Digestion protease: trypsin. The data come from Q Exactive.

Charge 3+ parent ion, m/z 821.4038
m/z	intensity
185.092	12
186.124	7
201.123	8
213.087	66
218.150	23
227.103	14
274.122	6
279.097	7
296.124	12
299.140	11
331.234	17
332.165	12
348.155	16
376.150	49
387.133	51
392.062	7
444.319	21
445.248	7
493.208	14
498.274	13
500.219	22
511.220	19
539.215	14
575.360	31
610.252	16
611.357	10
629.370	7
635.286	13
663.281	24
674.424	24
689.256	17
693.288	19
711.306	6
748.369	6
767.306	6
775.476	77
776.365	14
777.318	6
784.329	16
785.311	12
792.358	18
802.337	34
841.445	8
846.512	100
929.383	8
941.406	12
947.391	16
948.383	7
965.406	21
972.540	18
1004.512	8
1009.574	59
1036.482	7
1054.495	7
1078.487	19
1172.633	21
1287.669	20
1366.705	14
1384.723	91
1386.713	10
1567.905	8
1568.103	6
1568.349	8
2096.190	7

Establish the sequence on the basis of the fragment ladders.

The precursor at m/z 821.4038, charge 3+, has a neutral mass of 2461.190 Da.

y series, C-terminal end first, starting from the mass of water plus a proton (19.018):
y2 218.150: +199.132 = a gap (could be A + K, in either order)
y3 331.234: +113.084 = L/I
y4 444.319: +113.085 = L/I
y5 575.360: +131.041 = M
y6 674.424: +99.064 = V
y7 775.476: +101.052 = T
y8 846.512: +71.036 = A
y9 1009.574: +163.062 = Y
y10 1172.633: +163.059 = Y
y11 1287.669: +115.036 = D
y12 1384.723: +97.054 = P
From the end of the y ladder to the whole peptide (MH+): 1077.47 = residues not identified by this step

b ladder (N-terminus first), start = proton (1.007):
b(n) 689.256: +688.249 = residues not identified by this step
b(n) 802.337: +113.081 = L/I
b(n) 965.406: +163.069 = Y
b(n) 1078.487: +113.081 = L/I

Combined: [688.249]LYLPDYYATVMLL[199.132]. These steps give only the mass of each gap. Read L as L or I.

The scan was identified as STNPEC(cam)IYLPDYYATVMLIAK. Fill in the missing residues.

The gap of 688.249 is STNPEC(cam), calculated 688.249.
The gap of 199.132 is AK, calculated 199.132.
Peptide mass: 2461.191 Da (calculated).

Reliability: 99%
Identified fragments:
218.150 y(2)
331.234 y(3)
444.319 y(4)
575.360 y(5)
674.424 y(6)
775.476 y(7)
846.512 y(8)
1009.574 y(9)
1172.633 y(10)
1287.669 y(11)
1384.723 y(12)
689.256 b(6)
802.337 b(7)
965.406 b(8)
1078.487 b(9)
201.123 y(2)-NH3
1366.705 y(12)-H2O
511.220 b(5)-H2O
784.329 b(7)-H2O
785.311 b(7)-NH3
947.391 b(8)-H2O
948.383 b(8)-NH3
185.092 int. PD-CO
213.087 int. PD
227.103 int. PE
274.122 int. C(cam)I
279.097 int. DY
332.165 int. TVM
376.150 int. PDY
387.133 int. PEC(cam)
445.248 int. TVML
500.219 int. PEC(cam)I
539.215 int. PDYY
610.252 int. PDYYA
663.281 int. PEC(cam)IY
776.365 int. PEC(cam)IYL